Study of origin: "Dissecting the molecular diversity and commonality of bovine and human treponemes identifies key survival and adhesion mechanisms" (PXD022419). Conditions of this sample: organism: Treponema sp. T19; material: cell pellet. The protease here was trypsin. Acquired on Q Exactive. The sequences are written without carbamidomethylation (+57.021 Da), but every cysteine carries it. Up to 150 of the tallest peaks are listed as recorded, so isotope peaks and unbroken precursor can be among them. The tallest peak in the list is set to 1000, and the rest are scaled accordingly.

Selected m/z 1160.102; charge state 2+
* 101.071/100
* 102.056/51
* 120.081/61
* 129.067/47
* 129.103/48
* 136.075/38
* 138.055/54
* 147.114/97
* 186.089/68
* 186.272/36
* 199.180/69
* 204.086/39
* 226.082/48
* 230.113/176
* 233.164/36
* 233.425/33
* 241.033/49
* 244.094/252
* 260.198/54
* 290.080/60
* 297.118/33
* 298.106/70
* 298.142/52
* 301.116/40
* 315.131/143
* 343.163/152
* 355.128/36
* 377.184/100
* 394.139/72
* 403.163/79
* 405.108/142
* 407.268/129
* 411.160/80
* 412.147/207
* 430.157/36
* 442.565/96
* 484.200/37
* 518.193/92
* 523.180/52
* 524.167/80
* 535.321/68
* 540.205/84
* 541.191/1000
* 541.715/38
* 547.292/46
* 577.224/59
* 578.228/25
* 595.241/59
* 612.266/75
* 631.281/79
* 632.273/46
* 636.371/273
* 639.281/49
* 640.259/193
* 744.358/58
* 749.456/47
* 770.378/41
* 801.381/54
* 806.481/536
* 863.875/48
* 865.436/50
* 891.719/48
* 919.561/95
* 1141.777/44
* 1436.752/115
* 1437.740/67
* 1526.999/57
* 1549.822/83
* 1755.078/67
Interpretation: QGENEVLIDCELIGITQFIK
Certainty: 99%
Calculated mass: 2318.1828 Da | Share of listed intensity explained: 75% | Backbone bonds with an ion: 12 of 19 | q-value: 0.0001 | From protein: Uncharacterized protein (HMPREF9195_01993, A0AA87NP83) | Precursor neutral mass: 2318.189 Da
Matched peaks:
- 147.114: y1
- 260.198: y2
- 407.268: y3
- 535.321: y4
- 636.371: y5
- 749.456: y6
- 806.481: y7
- 919.561: y8
- 1436.752: y12
- 1549.822: y13
- 186.089: b2
- 315.131: b3
- 770.378: b7
- 129.103: y1-H2O
- 297.118: b3-H2O
- 298.106: b3-NH3
- 411.160: b4-H2O
- 412.147: b4-NH3
- 540.205: b5-H2O
- 541.191: b5-NH3
- 639.281: b6-H2O
- 640.259: b6-NH3
- 865.436: b8-H2O
- 101.071: a1
- 226.082: internal-EN-H2O
- 230.113: internal-TQ
- 244.094: internal-EN
- 290.080: internal-CE
- 301.116: internal-GEN
- 343.163: internal-NEV
- 377.184: internal-TQF
- 403.163: internal-CEL
- 405.108: internal-DCE
- 430.157: internal-GENE
- 518.193: internal-IDCE
- 102.056: Imm-E
- 120.081: Imm-F